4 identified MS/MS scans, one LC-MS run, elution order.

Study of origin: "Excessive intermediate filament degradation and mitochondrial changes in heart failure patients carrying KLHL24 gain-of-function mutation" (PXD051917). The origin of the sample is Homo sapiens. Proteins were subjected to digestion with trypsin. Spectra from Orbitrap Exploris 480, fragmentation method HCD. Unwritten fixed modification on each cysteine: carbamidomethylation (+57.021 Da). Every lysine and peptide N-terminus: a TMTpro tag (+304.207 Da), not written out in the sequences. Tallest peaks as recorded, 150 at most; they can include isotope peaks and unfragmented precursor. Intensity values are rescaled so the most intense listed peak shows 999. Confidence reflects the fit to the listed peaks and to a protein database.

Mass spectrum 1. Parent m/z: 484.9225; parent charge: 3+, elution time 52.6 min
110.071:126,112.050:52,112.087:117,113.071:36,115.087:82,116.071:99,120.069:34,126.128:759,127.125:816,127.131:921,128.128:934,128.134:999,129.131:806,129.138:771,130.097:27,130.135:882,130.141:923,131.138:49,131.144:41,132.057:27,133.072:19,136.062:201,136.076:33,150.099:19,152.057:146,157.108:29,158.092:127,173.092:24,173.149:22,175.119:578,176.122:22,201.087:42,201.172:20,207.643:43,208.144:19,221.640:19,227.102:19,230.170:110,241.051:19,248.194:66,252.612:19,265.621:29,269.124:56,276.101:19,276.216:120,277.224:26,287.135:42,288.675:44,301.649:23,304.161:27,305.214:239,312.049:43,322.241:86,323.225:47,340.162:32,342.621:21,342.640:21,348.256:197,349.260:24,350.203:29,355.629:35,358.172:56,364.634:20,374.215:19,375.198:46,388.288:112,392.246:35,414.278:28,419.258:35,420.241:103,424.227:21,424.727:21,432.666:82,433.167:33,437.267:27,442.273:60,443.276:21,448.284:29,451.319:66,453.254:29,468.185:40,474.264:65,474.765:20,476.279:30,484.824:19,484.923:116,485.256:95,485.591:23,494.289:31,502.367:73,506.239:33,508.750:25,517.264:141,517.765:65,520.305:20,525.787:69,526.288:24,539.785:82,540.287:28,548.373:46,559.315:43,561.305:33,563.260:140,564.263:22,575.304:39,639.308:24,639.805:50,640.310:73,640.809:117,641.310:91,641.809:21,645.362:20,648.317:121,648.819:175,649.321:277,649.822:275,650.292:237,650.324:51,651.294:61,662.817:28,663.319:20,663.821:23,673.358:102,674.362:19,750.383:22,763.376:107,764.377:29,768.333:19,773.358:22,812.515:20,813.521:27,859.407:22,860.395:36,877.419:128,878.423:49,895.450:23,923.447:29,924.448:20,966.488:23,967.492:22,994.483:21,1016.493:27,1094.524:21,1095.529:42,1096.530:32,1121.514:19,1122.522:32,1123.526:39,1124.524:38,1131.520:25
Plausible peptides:
1) DRNLSGMAER | 0.99
Formula: C52[13C]7H102N18[15N]2O20S; Taxon: Homo sapiens
Explained peaks:
imm R-NH3 112.087
reporter 126.128
reporter 127.125
reporter 127.131
reporter 128.128
reporter 128.134
reporter 129.131
reporter 129.138
reporter 130.135
reporter 130.141
reporter 131.138
reporter 131.144
y(1)-H2O 157.108
y(1)-NH3 158.092
y(1) 175.119
y(1) isotope 176.122
int SGM 276.101
y(2)-NH3 287.135
b(2) 2+ 288.675
y(2) 304.161
whole tag 305.214
y(3)-NH3 358.172
y(3) 375.198
a(1) 392.246
b(1) 420.241
b(6) 2+ 474.264
b(6) 2+ isotope 474.765
prec 3+ 484.923
prec 3+ isotope 485.256
prec 3+ 2nd isotope 485.591
y(4) 506.239
y(9)-NH3 2+ 508.750
y(9) 2+ 517.264
y(9) 2+ isotope 517.765
b(7) 2+ 539.785
b(7) 2+ isotope 540.287
b(2)-NH3 559.315
y(5) 563.260
y(5) isotope 564.263
b(8) 2+ 575.304
y(6) 650.292
y(6) isotope 651.294
b(3)-NH3 673.358
b(3)-NH3 isotope 674.362
y(7) 763.376
y(7) isotope 764.377
y(8)-H2O 859.407
y(8)-NH3 860.395
y(8) 877.419
y(8) isotope 878.423
y(9)-NH3 1016.493

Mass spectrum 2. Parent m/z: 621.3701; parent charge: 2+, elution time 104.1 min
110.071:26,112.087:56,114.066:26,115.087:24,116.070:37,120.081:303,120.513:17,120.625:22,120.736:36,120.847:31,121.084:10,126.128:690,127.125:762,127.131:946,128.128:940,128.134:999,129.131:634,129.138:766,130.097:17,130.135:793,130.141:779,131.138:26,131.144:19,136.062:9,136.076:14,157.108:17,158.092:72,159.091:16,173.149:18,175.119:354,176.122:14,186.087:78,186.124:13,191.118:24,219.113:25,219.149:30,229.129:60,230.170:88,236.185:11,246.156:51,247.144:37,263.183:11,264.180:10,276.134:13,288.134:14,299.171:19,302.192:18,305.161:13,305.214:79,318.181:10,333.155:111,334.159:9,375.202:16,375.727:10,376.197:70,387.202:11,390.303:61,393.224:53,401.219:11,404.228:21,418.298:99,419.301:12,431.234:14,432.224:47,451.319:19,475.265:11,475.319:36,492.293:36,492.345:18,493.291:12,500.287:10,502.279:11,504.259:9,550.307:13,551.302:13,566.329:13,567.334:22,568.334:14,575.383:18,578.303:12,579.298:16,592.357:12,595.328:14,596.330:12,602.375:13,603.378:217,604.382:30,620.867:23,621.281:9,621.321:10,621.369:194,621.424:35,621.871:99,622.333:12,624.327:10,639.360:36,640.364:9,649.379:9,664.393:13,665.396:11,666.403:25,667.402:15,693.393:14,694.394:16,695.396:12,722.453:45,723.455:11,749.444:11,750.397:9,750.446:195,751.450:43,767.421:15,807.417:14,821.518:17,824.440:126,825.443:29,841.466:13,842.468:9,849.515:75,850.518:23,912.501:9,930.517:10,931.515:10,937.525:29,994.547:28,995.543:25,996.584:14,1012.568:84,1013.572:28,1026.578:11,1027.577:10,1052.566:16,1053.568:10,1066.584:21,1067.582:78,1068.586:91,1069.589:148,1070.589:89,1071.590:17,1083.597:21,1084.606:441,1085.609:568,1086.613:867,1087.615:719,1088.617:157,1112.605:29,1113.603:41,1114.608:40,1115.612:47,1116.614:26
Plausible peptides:
1) IGQFVFAR | 0.99
Formula: C53[13C]7H93N13[15N]2O13; Taxon: Homo sapiens
Explained peaks:
imm R-NH3 112.087
imm F 120.081
reporter 126.128
reporter 127.125
reporter 127.131
reporter 128.128
reporter 128.134
reporter 129.131
reporter 129.138
reporter 130.135
reporter 130.141
reporter 131.138
reporter 131.144
y(1)-H2O 157.108
y(1)-NH3 158.092
y(1) 175.119
y(1) isotope 176.122
y(2)-NH3 229.129
y(2) 246.156
whole tag 305.214
int VFA 318.181
int GQF 333.155
int GQF isotope 334.159
int QFV 375.202
y(3)-NH3 376.197
a(1) 390.303
y(3) 393.224
b(1) 418.298
b(1) isotope 419.301
int GQFV 432.224
y(4)-NH3 475.265
b(2) 475.319
y(4) 492.293
a(3) 575.383
b(3) 603.378
b(3) isotope 604.382
prec 2+ 621.369
prec 2+ isotope 621.871
y(5) 639.360
y(5) isotope 640.364
a(4) 722.453
a(4) isotope 723.455
y(6)-NH3 750.397
b(4) 750.446
b(4) isotope 751.450
y(6) 767.421
y(7)-NH3 807.417
a(5) 821.518
y(7) 824.440
y(7) isotope 825.443
b(5) 849.515
b(5) isotope 850.518
b(6) 996.584

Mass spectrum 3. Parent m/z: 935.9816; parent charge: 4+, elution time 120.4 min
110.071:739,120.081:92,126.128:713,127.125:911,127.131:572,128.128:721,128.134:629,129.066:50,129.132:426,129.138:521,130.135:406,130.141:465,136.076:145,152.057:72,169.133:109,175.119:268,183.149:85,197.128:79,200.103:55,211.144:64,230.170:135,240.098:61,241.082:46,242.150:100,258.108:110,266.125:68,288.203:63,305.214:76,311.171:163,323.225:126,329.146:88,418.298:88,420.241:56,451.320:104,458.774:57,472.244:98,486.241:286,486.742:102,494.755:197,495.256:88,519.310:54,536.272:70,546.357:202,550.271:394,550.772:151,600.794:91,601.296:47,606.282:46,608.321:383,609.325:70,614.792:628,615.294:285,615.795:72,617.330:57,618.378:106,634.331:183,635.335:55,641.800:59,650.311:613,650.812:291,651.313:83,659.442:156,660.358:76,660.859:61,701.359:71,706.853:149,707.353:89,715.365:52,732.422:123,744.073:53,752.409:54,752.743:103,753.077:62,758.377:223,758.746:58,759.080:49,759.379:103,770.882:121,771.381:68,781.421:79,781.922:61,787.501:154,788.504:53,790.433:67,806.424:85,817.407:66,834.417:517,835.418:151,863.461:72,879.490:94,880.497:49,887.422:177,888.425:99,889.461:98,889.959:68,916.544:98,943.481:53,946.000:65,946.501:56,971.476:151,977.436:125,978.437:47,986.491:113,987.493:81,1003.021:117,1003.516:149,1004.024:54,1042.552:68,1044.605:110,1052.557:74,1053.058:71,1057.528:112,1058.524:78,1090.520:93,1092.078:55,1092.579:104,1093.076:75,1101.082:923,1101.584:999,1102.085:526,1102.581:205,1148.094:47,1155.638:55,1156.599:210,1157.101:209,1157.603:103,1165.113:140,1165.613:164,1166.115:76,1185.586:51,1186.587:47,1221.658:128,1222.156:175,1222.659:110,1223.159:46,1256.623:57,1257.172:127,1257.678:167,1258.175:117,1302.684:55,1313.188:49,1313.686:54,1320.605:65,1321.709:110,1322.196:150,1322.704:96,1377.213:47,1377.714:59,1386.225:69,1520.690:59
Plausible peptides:
1) SSEPEHQEALQPVNLSELESIVTERPQFSR | 0.99
Formula: C155[13C]7H259N43[15N]2O56; Taxon: Homo sapiens
Explained peaks:
imm H 110.071
imm F 120.081
reporter 126.128
reporter 127.125
reporter 127.131
reporter 128.128
reporter 128.134
reporter 129.132
reporter 129.138
reporter 130.135
reporter 130.141
int PV-CO 169.133
y(1) 175.119
int PV 197.128
int QE-H2O 240.098
int LQ 242.150
int QE 258.108
int HQ 266.125
whole tag 305.214
int PVN 311.171
int QEA 329.146
b(6) 2+ 486.241
b(6) 2+ isotope 486.742
b(7) 2+ 550.271
b(7) 2+ isotope 550.772
b(8)-NH3 2+ 606.282
b(3) 608.321
b(3) isotope 609.325
b(8) 2+ 614.792
b(8) 2+ isotope 615.294
b(8) 2+ 2nd isotope 615.795
y(5) 634.331
y(5) isotope 635.335
b(9)-NH3 2+ 641.800
b(9) 2+ 650.311
b(9) 2+ isotope 650.812
b(9) 2+ 2nd isotope 651.313
y(11) 2+ 660.358
y(11) 2+ isotope 660.859
b(10) 2+ 706.853
b(10) 2+ isotope 707.353
b(11) 2+ 770.882
b(11) 2+ isotope 771.381
y(13) 2+ 781.421
y(13) 2+ isotope 781.922
y(6) 790.433
a(5) 806.424
b(5) 834.417
b(5) isotope 835.418
y(15) 2+ 889.461
y(15) 2+ isotope 889.959
a(6) 943.481
y(16) 2+ 946.000
y(16) 2+ isotope 946.501
b(6) 971.476
y(17) 2+ 1003.021
y(17) 2+ isotope 1003.516
y(17) 2+ 2nd isotope 1004.024
y(18) 2+ 1052.557
y(18) 2+ isotope 1053.058
y(19)-H2O 2+ 1092.078
y(19)-H2O 2+ isotope 1092.579
y(19)-H2O 2+ 2nd isotope 1093.076
y(19) 2+ 1101.082
y(19) 2+ isotope 1101.584
y(19) 2+ 2nd isotope 1102.085
y(19) 2+ 3rd isotope 1102.581
y(20)-NH3 2+ 1156.599
y(20)-NH3 2+ isotope 1157.101
y(20)-NH3 2+ 2nd isotope 1157.603
y(20) 2+ 1165.113
y(20) 2+ isotope 1165.613
y(20) 2+ 2nd isotope 1166.115
y(21) 2+ 1221.658
y(21) 2+ isotope 1222.156
y(21) 2+ 2nd isotope 1222.659
y(21) 2+ 3rd isotope 1223.159
y(22) 2+ 1257.172
y(22) 2+ isotope 1257.678
y(22) 2+ 2nd isotope 1258.175
y(11)-NH3 1302.684
y(23)-NH3 2+ 1313.188
y(23)-NH3 2+ isotope 1313.686
y(24)-NH3 2+ 1377.213
y(24)-NH3 2+ isotope 1377.714

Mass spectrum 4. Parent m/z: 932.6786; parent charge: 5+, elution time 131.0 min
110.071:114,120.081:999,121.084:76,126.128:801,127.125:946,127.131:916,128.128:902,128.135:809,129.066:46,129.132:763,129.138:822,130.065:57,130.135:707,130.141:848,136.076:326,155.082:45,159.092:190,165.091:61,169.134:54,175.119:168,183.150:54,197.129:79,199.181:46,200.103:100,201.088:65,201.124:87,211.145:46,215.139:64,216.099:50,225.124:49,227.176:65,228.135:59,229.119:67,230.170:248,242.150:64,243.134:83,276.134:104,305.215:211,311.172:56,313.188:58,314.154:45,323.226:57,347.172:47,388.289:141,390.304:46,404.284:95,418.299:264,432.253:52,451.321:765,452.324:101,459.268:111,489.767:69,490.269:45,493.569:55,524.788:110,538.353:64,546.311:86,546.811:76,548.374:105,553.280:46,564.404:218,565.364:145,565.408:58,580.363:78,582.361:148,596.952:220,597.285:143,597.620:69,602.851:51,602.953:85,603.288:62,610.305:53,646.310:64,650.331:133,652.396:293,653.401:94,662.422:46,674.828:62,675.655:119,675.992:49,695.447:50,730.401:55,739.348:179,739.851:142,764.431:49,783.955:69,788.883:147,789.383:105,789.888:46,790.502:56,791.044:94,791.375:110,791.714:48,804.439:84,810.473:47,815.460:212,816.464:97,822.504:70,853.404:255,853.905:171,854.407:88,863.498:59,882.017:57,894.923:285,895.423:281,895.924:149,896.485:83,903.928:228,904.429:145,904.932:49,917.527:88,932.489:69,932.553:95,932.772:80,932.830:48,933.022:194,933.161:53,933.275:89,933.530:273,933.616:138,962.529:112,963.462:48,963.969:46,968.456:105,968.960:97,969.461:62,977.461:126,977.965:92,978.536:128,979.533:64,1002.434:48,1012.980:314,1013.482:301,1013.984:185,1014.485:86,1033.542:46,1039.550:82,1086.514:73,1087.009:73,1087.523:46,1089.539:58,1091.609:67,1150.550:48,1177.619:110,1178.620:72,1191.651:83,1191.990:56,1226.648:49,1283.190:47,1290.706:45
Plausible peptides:
1) PEEVHHGEEEVETFAFQAEIAQLMSLIINTFYSNK | 0.99
Formula: C198[13C]14H322N46[15N]4O65S; Taxon: Homo sapiens
Explained peaks:
imm H 110.071
imm F 120.081
imm F isotope 121.084
reporter 126.128
reporter 127.125
reporter 127.131
reporter 128.128
reporter 128.135
reporter 129.132
reporter 129.138
reporter 130.135
reporter 130.141
imm Y 136.076
int LI-CO 199.181
int QA 200.103
int AE 201.088
int SL 201.124
int EI-CO 215.139
int NT 216.099
int EI-H2O 225.124
int LI 227.176
int IN 228.135
int EV 229.119
int QL 242.150
int EI 243.134
int FQ 276.134
whole tag 305.215
int IAQ 313.188
int AFQ 347.172
y(1) 451.321
y(1) isotope 452.324
y(2) 565.364
b(13) 3+ 602.953
b(13) 3+ isotope 603.288
b(8) 2+ 610.305
y(3) 652.396
y(3) isotope 653.401
b(9) 2+ 674.828
b(15) 3+ 675.655
b(15) 3+ isotope 675.992
b(10) 2+ 739.348
b(10) 2+ isotope 739.851
b(11) 2+ 788.883
b(11) 2+ isotope 789.383
b(11) 2+ 2nd isotope 789.888
b(18) 3+ 791.044
b(18) 3+ isotope 791.375
b(18) 3+ 2nd isotope 791.714
y(4) 815.460
y(4) isotope 816.464
b(12) 2+ 853.404
b(12) 2+ isotope 853.905
b(12) 2+ 2nd isotope 854.407
b(13)-H2O 2+ 894.923
b(13)-H2O 2+ isotope 895.423
b(13)-H2O 2+ 2nd isotope 895.924
b(5) 896.485
b(13) 2+ 903.928
b(13) 2+ isotope 904.429
b(13) 2+ 2nd isotope 904.932
y(5) 962.529
b(14)-H2O 2+ 968.456
b(14)-H2O 2+ isotope 968.960
b(14)-H2O 2+ 2nd isotope 969.461
b(14) 2+ 977.461
b(14) 2+ isotope 977.965
b(15) 2+ 1012.980
b(15) 2+ isotope 1013.482
b(15) 2+ 2nd isotope 1013.984
b(15) 2+ 3rd isotope 1014.485
b(6) 1033.542
b(16) 2+ 1086.514
b(16) 2+ isotope 1087.009
b(17) 2+ 1150.550
y(7) 1177.619
y(7) isotope 1178.620
y(8) 1290.706